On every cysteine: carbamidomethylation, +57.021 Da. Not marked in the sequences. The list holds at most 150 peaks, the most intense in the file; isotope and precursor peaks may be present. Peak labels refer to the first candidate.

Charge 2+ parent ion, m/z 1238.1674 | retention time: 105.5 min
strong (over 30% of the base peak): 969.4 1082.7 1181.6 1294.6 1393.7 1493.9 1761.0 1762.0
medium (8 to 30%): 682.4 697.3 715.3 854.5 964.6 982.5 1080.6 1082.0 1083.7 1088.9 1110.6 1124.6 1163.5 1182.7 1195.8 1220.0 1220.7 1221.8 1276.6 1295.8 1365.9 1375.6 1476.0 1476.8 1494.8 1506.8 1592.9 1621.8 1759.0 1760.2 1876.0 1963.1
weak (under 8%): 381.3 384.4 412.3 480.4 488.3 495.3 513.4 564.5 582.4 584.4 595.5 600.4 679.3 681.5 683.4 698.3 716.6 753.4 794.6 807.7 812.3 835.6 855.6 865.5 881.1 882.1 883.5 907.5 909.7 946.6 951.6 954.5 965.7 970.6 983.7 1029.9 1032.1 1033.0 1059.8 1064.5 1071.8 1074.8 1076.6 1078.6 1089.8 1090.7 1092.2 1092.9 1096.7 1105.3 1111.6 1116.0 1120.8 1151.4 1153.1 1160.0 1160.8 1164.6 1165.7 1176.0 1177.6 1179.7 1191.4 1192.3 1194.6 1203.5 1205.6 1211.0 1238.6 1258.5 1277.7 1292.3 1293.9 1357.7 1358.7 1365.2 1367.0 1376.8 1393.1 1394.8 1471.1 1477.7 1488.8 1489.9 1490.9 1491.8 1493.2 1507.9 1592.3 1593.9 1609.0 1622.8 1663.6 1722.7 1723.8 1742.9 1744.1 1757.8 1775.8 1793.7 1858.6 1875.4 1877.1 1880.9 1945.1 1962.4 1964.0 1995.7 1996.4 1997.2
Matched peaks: 381.3 y3 +LDK[Label:13C(6)] | 480.4 y4 +V | 595.5 y5 +D | 682.4 y6 +S | 753.4 y7 +A | 854.5 y8 +T | 969.4 y9 +D | 1082.7 y10 +L | 1294.6 y12 +IV | 1493.9 y14 +QA | 1592.9 y15 +V | 1761.0 y17 +PA | 1876.0 y18 +D | 1963.1 y19 +S | 1124.6 y22++ +ALT | 513.4 b6 | 600.4 b7 +S | 715.3 b8 +D | 883.5 b10 +PA | 982.5 b11 +V | 1110.6 b12 +Q | 1393.7 b15 +AIV | 1506.8 b16 +L | 1621.8 b17 +D | 1880.9 b20 +TAS | 1064.5 y10-H2O | 1476.8 y14-NH3 | 1742.9 y17-H2O | 1945.1 y19-H2O | 495.3 b6-H2O | 697.3 b8-H2O | 865.5 b10-H2O | 964.6 b11-H2O | 1163.5 b13-H2O | 1488.8 b16-H2O | 954.5 a11 | 1181.6 y11 or b13 | 1276.6 b14-H2O or y12-H2O | 855.6 y8 isotope | 965.7 b11-H2O isotope | 970.6 y9 isotope | 983.7 b11 isotope | 1083.7 y10 isotope | 1111.6 b12 isotope | 1295.8 y12 isotope | 1394.8 b15 isotope | 1477.7 y14-NH3 isotope | 1494.8 y14 isotope | 1507.9 b16 isotope | 1622.8 b17 isotope | 1744.1 y17-H2O isotope | 1762.0 y17 isotope | 1877.1 y18 isotope | 1964.0 y19 isotope
Sequence: GVAALTSDPAVQAIVLDTASDVLDK[Label:13C(6)] [99%]
Cleavages seen: 16 of 24
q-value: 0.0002
Source protein: Talin-1 (Tln1, P26039)
Residues: 1137-1161
Organism: Mus musculus
Residues whose order the peaks leave open: G1-A3, A4-T6, P9-A10, I14-V15, L23-K25

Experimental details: Material from Mus musculus was analysed. Experimental condition: strain: TtT/GF; material: cultured cells; silac mix: vehicle (light) and SB431542 TGFβ receptor I inhibitor (heavy); fraction: fraction 2. Digestion protease: trypsin. Data acquired on LTQ Orbitrap. The fragment scans are low resolution (about ±0.5 m/z).